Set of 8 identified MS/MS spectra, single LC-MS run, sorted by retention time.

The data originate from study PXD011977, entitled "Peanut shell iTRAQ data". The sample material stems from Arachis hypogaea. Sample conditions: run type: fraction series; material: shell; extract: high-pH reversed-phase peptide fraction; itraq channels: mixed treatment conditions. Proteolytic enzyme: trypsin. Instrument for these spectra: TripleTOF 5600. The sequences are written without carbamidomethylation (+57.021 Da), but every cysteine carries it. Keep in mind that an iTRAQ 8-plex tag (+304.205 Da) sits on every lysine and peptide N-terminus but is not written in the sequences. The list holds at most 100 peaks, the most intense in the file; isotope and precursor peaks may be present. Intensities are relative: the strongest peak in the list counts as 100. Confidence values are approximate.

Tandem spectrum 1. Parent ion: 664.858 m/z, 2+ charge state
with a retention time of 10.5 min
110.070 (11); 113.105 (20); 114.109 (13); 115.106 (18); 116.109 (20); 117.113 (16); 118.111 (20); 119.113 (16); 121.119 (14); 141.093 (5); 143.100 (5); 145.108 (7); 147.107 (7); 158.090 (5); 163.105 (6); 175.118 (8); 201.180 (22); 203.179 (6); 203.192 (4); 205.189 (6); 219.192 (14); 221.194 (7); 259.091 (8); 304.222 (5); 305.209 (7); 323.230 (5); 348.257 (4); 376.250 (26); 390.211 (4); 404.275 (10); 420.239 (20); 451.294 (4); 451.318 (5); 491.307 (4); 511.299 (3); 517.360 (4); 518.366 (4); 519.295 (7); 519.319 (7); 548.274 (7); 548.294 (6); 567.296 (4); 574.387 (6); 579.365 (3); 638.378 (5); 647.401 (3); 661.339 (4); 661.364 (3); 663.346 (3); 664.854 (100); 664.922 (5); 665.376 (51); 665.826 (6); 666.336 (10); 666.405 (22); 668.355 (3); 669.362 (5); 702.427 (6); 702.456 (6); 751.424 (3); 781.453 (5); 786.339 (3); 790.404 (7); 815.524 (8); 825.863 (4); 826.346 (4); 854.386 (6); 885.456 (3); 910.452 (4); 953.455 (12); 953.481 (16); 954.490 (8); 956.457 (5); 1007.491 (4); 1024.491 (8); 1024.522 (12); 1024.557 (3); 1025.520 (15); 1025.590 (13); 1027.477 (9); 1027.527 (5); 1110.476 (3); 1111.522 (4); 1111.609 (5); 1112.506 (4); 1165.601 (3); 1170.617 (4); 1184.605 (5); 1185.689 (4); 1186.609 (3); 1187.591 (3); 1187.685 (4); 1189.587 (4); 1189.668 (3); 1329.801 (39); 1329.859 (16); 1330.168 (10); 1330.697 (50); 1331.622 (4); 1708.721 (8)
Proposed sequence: AYEIASASGR
Certainty: good
Lower-ranked matches: nothing close
Bond coverage: 6 of 9
Matched peaks:
175.118: y1
390.211: y4
548.274: y6
661.364: y7
790.404: y8
953.481: y9
376.250: b1
668.355: b3
781.453: b4
158.090: y1-NH3
348.257: a1
113.105: reporter ion
114.109: reporter ion
115.106: reporter ion
116.109: reporter ion
117.113: reporter ion
118.111: reporter ion
119.113: reporter ion
121.119: reporter ion
954.490: y9 isotope

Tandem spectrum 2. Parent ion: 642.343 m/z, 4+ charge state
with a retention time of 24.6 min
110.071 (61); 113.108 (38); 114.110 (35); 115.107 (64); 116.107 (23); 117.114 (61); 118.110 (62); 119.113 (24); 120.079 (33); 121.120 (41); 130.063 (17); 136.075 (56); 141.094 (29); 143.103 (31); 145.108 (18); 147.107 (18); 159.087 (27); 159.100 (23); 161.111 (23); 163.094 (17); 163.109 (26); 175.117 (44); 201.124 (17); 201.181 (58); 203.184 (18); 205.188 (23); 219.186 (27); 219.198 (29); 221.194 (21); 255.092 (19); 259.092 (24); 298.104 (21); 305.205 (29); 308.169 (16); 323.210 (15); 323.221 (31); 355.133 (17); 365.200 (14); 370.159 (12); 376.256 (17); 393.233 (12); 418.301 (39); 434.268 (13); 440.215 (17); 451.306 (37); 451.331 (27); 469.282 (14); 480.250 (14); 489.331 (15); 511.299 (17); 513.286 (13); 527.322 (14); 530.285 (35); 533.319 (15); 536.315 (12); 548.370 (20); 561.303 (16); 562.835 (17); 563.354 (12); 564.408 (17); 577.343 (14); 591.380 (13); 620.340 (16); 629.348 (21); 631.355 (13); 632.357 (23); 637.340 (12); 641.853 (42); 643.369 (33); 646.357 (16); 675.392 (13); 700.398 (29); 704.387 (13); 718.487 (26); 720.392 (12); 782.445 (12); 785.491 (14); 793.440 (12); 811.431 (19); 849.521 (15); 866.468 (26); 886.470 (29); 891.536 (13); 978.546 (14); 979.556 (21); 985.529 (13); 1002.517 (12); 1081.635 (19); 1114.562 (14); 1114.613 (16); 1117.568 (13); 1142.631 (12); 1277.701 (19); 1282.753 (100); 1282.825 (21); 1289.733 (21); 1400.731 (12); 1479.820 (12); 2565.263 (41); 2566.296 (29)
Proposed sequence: KSEQAHYLDWAVHAFR
Certainty: firm
Lower-ranked matches: nothing close
Bond coverage: 8 of 15
Matched peaks:
175.117: y1
530.285: y4
629.348: y5
700.398: y6
886.470: y7
1114.562: y9
1081.635: b4
1289.733: b6
110.071: Imm-H
136.075: Imm-Y
113.108: reporter ion
114.110: reporter ion
115.107: reporter ion
116.107: reporter ion
117.114: reporter ion
118.110: reporter ion
119.113: reporter ion
121.120: reporter ion

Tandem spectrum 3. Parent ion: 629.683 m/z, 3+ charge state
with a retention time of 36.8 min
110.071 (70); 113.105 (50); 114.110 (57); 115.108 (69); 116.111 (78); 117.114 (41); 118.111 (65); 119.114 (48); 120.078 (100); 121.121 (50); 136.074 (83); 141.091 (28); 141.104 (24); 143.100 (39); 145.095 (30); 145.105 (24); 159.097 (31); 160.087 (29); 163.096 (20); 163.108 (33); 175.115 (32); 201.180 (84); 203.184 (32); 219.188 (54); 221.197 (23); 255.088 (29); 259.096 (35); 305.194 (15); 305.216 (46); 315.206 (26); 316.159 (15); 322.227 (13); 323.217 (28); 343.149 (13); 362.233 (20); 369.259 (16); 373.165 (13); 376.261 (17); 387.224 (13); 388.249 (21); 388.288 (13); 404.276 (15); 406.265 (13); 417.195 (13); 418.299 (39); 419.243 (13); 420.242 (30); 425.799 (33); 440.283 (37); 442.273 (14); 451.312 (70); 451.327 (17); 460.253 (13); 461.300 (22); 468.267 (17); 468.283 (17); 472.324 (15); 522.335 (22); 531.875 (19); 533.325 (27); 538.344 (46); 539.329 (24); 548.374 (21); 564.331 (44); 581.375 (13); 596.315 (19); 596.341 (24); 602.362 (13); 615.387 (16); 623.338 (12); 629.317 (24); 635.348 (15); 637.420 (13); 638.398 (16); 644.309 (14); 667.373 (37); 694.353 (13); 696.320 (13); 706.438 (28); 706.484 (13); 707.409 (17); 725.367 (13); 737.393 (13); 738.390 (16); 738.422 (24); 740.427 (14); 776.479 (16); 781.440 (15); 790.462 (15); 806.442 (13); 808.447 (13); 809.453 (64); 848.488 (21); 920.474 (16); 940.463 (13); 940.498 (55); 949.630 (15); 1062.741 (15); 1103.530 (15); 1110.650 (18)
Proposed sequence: YAGAAAMYFVSK
Certainty: firm
Lower-ranked matches: nothing close
Bond coverage: 10 of 11
Matched peaks:
451.312: y1
538.344: y2
637.420: y3
468.283: b1
596.341: b3
667.373: b4
738.422: b5
809.453: b6
940.498: b7
1103.530: b8
440.283: a1
136.074: Imm-Y
305.216: intact tag
113.105: reporter ion
114.110: reporter ion
115.108: reporter ion
116.111: reporter ion
117.114: reporter ion
118.111: reporter ion
119.114: reporter ion
121.121: reporter ion

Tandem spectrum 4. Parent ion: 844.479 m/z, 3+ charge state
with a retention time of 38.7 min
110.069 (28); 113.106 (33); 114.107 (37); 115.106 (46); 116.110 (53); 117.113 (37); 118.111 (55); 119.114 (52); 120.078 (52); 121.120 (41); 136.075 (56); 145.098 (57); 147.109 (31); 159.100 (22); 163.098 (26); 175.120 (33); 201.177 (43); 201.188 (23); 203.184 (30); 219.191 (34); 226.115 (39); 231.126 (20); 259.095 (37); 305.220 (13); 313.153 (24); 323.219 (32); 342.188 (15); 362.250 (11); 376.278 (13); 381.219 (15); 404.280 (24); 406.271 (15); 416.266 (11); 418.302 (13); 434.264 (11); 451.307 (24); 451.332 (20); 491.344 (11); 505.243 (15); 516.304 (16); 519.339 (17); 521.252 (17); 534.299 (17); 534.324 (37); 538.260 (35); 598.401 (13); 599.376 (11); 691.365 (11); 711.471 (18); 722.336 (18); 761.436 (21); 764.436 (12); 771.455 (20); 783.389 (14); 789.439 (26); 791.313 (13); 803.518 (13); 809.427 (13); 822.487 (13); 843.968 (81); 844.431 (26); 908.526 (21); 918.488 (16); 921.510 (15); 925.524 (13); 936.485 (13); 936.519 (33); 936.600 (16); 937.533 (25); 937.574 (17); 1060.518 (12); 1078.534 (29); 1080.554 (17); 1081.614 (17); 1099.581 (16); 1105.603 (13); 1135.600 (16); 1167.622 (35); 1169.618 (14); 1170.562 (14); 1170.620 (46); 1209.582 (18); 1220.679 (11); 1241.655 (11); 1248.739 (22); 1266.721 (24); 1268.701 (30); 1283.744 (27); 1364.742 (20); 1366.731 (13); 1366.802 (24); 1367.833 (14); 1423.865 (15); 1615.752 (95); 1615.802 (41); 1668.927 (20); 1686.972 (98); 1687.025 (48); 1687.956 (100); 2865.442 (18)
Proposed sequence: TQPGTFYALPQSPQLFK
Certainty: good
Lower-ranked matches: nothing close
Bond coverage: 8 of 16
Matched peaks:
711.471: y3
936.600: y5
1248.739: y8
534.324: b2
789.439: b5
936.519: b6
1099.581: b7
1170.620: b8
908.526: a6
136.075: Imm-Y
113.106: reporter ion
114.107: reporter ion
115.106: reporter ion
116.110: reporter ion
117.113: reporter ion
118.111: reporter ion
119.114: reporter ion
121.120: reporter ion

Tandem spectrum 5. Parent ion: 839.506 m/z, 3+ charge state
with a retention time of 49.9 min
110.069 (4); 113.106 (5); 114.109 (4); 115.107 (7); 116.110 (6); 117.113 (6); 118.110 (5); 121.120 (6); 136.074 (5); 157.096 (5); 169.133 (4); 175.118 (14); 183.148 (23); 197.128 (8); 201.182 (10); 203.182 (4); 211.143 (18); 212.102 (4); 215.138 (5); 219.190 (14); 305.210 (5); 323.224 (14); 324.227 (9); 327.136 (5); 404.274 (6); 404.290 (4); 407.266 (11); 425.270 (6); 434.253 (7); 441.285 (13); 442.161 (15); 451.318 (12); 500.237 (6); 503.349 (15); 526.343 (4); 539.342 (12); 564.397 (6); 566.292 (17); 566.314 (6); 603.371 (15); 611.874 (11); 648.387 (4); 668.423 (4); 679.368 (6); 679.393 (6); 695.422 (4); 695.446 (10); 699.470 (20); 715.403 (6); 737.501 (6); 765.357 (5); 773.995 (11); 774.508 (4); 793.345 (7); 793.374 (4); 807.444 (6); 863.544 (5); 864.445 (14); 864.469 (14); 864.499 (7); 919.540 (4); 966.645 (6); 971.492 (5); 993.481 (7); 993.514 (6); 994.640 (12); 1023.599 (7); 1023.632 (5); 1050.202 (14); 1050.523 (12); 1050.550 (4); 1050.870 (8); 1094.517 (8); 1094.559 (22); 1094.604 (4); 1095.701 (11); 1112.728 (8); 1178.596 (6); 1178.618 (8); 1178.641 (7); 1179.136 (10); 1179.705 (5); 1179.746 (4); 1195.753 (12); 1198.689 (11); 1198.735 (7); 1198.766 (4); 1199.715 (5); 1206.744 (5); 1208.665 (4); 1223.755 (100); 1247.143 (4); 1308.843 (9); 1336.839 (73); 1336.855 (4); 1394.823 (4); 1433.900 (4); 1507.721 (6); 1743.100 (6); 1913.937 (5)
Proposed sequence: VVPVPSSIDPVVGASIMLK
Certainty: good
Lower-ranked matches: nothing close
Bond coverage: 9 of 18
Matched peaks:
451.318: y1
564.397: y2
695.446: y3
1023.632: y7
404.274: b1
503.349: b2
699.470: b4
1198.689: b9
1394.823: b11
305.210: intact tag
113.106: reporter ion
114.109: reporter ion
115.107: reporter ion
116.110: reporter ion
117.113: reporter ion
118.110: reporter ion
121.120: reporter ion

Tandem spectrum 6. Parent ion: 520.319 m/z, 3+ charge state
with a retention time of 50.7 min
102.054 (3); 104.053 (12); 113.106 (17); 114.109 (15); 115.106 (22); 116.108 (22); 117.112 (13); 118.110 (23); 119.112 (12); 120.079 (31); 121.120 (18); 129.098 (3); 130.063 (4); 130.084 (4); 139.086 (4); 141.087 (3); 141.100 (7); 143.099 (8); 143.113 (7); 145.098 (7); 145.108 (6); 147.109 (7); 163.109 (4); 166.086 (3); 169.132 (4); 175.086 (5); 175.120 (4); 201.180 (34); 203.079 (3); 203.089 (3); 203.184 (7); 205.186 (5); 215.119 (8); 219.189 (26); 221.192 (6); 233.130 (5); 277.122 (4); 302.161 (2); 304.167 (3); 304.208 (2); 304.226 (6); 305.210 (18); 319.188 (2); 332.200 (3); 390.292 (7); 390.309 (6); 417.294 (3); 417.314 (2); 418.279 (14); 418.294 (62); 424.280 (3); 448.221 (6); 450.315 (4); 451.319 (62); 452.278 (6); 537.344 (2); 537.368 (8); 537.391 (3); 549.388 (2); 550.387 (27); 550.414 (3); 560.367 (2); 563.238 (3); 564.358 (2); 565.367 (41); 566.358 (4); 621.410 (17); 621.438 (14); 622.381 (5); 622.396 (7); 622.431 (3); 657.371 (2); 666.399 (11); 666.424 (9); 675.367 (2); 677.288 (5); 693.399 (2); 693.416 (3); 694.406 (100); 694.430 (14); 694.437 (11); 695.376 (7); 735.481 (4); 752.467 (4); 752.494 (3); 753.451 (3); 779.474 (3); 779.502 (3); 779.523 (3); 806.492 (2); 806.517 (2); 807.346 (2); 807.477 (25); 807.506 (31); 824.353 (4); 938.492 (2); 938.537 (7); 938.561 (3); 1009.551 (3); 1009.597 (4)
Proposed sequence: LFEIMAVK
Certainty: firm
Lower-ranked matches: nothing close
Bond coverage: 7 of 7
Matched peaks:
451.319: y1
550.387: y2
752.467: y4
332.200: y6^3
418.294: b1
565.367: b2
694.406: b3
807.477: b4
938.537: b5
1009.551: b6
390.309: a1
537.368: a2
666.424: a3
779.502: a4
102.054: Imm-E
104.053: Imm-M
305.210: intact tag
113.106: reporter ion
114.109: reporter ion
115.106: reporter ion
116.108: reporter ion
117.112: reporter ion
118.110: reporter ion
119.112: reporter ion
121.120: reporter ion

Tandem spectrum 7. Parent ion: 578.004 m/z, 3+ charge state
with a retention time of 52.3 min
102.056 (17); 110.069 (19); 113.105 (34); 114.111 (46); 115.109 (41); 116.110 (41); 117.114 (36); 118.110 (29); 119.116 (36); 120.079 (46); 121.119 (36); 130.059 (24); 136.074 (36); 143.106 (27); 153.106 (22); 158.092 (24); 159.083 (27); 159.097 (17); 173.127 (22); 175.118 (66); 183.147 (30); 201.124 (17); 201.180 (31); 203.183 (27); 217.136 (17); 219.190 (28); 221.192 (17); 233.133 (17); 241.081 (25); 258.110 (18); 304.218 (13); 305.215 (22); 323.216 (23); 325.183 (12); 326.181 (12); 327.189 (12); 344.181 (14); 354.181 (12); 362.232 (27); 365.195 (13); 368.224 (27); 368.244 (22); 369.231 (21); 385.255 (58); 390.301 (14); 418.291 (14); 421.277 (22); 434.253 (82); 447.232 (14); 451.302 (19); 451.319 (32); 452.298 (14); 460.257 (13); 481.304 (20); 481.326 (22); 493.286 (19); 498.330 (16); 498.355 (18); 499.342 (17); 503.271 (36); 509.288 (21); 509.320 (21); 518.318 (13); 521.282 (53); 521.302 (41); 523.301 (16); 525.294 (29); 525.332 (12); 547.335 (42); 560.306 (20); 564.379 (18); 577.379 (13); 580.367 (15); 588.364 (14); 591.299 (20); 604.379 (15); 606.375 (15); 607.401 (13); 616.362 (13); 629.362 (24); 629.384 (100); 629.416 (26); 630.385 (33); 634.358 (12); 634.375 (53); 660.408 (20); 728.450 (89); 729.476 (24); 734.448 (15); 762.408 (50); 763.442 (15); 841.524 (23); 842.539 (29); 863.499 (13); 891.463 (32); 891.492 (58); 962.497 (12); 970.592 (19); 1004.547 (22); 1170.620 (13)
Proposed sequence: ESLQELVMLPLR
Certainty: firm
Lower-ranked matches: nothing close
Bond coverage: 10 of 11
Matched peaks:
175.118: y1
385.255: y3
498.330: y4
629.384: y5
728.450: y6
841.524: y7
421.277: y7^2
970.592: y8
434.253: b1
521.282: b2
634.375: b3
891.463: b5
1004.547: b6
158.092: y1-NH3
368.224: y3-NH3
481.304: y4-NH3
503.271: b2-H2O
616.362: b3-H2O
493.286: a2
606.375: a3
102.056: Imm-E
113.105: reporter ion
114.111: reporter ion
115.109: reporter ion
116.110: reporter ion
117.114: reporter ion
118.110: reporter ion
119.116: reporter ion
121.119: reporter ion
630.385: y5 isotope

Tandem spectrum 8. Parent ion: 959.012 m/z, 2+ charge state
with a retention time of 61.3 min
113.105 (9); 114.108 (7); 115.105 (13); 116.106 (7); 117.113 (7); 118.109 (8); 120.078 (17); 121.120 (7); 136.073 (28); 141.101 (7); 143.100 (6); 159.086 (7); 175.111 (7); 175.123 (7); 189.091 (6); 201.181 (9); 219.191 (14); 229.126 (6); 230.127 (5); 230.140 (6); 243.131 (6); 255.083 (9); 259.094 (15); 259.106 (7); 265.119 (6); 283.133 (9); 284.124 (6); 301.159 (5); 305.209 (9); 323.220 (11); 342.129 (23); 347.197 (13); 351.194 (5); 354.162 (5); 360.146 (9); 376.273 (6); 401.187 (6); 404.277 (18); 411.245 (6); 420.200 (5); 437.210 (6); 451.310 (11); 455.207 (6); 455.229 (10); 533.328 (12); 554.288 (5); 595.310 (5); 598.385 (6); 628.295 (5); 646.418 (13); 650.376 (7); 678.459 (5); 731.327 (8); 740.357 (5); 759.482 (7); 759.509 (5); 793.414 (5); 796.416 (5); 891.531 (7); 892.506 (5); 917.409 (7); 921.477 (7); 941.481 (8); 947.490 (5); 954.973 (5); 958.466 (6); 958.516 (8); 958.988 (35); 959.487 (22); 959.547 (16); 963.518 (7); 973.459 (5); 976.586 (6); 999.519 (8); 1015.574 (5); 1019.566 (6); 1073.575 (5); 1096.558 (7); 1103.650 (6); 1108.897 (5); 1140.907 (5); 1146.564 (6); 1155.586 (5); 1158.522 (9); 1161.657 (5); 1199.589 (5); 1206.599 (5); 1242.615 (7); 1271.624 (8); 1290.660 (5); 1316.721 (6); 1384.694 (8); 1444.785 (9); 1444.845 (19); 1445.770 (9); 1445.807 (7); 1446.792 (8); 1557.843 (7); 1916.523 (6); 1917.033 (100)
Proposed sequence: VELLGQIEMYFDR
Certainty: firm
Lower-ranked matches: nothing close
Bond coverage: 8 of 12
Matched peaks:
175.123: y1
437.210: y3
731.327: y5
973.459: y7
1158.522: y9
1271.624: y10
1384.694: y11
404.277: b1
533.328: b2
646.418: b3
759.482: b4
136.073: Imm-Y
113.105: reporter ion
114.108: reporter ion
115.105: reporter ion
116.106: reporter ion
117.113: reporter ion
118.109: reporter ion
121.120: reporter ion